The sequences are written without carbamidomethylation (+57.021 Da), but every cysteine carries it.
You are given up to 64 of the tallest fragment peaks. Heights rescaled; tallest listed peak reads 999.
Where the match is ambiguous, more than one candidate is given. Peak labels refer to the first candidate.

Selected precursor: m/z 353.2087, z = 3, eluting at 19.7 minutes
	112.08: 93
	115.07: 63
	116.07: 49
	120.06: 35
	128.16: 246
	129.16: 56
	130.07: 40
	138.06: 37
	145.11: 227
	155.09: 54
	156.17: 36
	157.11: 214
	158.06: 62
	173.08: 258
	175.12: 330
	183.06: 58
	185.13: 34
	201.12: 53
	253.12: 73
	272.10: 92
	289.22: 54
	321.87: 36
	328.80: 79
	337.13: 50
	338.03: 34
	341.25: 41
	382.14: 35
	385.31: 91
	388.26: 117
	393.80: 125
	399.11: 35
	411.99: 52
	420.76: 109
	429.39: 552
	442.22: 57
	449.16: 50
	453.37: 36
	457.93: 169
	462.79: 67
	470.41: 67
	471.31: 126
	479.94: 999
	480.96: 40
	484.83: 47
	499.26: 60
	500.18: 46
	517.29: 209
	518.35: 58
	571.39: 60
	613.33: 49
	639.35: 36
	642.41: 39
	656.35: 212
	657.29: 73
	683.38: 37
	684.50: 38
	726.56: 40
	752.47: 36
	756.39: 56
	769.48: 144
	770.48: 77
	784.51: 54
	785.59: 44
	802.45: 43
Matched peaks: 175.12 [y1], 289.22 [y2], 145.11 [y2++], 388.26 [y3], 517.29 [y4], 393.80 [y6++], 429.39 [y7++], 479.94 [y8++], 201.12 [b2], 769.48 [b7], 157.11 [y1-H2O], 656.35 [y5-NH3], 173.08 [a2], 272.10 [b3 or y2-NH3], 385.31 [b4 or b7++], 518.35 [y4 13C], 657.29 [y5-NH3 13C], 770.48 [b7 13C]
What it could be:
1. VTALREVNR (prob. 0.99)
Mods: none; Molecular formula: C44H80N16O14; Matched intensity: 59%; Cleavages seen: 7 of 8; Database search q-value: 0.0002; Residues the ladder does not order: L4-R5

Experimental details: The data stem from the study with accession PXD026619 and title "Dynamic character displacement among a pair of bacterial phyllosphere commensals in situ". Species listed for the study: Rhizobium sp. Leaf68 and Sphingomonas sp. Leaf257. Cell pellets lysed in urea with sonication, reduced, alkylated, trypsin digested, C18 desalted; analysed by nanoUPLC on Orbitrap Fusion Tribrid, 3% ACN/0.1% FA resolubilization. The protein sample was treated with trypsin for digestion. Fragment spectra were generated by HCD and measured on Orbitrap Fusion. MS2 resolution: low (0.5 m/z tolerance).